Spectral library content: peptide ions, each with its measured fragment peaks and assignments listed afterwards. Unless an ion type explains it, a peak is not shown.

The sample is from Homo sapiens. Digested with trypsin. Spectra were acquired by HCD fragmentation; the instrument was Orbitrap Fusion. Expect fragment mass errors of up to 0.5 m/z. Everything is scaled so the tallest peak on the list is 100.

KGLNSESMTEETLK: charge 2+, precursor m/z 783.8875
129.14 99 y1-H2O+
147.22 35 y1+
395.40 28 b4-H2O+
472.17 33 a5+ or y4-H2O+
619.22 31 y5+
774.72 100 p-H2O++
938.50 33 y8+
939.54 25 y8+ iso1
948.51 33 b9+
1059.58 47 b10-H2O+
1067.58 25 y9+
1268.61 24 y11+
How sure: confident, 99%

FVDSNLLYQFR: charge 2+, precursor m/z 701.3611
136.13 18 Y immonium
175.14 9 y1+
219.17 48 a2+
247.22 13 b2+
322.22 9 y2+
362.25 11 b3+
450.39 13 y3+
613.32 35 y4+
614.38 11 y4+ iso1
676.53 8 b6+
726.42 48 y5+
727.57 16 y5+ iso1
772.36 7 b7-NH3+
839.51 25 y6+
840.51 17 y6+ iso1
953.59 13 y7+
1040.64 28 y8+
1041.58 22 y8+ iso1
1138.59 10 y9-NH3+
1155.54 100 y9+
1156.60 66 y9+ iso1
1254.74 7 y10+
How sure: confident, 99%

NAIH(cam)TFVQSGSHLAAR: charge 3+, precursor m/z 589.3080
110.12 25 H immonium
120.22 35 F immonium
158.21 23 a2+ or y1-NH3+
175.16 24 y1+
186.17 47 b2+
299.22 23 b3+
317.20 33 y3+
371.33 24 b6++
430.36 48 y4+
463.86 17 y9++
490.24 49 y13+++
493.33 19 b4+
567.47 46 y5+
583.63 61 p-H2O+++
587.13 24 y11++
594.44 27 b5+
654.59 33 y6+
655.44 17 y6+ iso1
669.16 37 b12++
711.44 55 y7+
712.46 18 y7+ iso1
723.43 19 b6-H2O+
725.64 26 b13++ or y13-H2O++
734.51 68 y13++
741.46 36 b6+
742.47 18 b6+ iso1
780.50 17 y8-H2O+
798.48 100 y8+
799.52 35 y8+ iso1
840.44 44 b7+
841.39 22 b7+ iso1
926.59 35 y9+
927.53 20 y9+ iso1
How sure: probable, 90%

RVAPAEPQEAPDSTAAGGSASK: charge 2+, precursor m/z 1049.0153
234.21 17 y2+
305.23 17 y3+
327.28 13 b3+
392.26 17 y4+
506.29 43 y6+
577.40 34 y7+
624.47 54 b6+
625.47 13 b6+ iso1
648.39 21 y8+
836.47 24 y10+
951.57 11 y11+
978.61 47 b9+
979.61 17 b9+ iso1
1021.58 18 a10+
1030.46 18 y12-H2O+
1031.46 90 b10-H2O+ or y12-NH3+
1040.28 100 p-H2O++
1119.61 15 y13+
1261.69 52 b12+
1262.73 22 b12+ iso1
1449.89 15 b14+
1473.71 25 y16+
1492.83 14 a15+
1520.81 15 b15+
1591.75 28 b16+
1592.81 15 b16+ iso1
1705.81 11 b18+
How sure: confident, 99%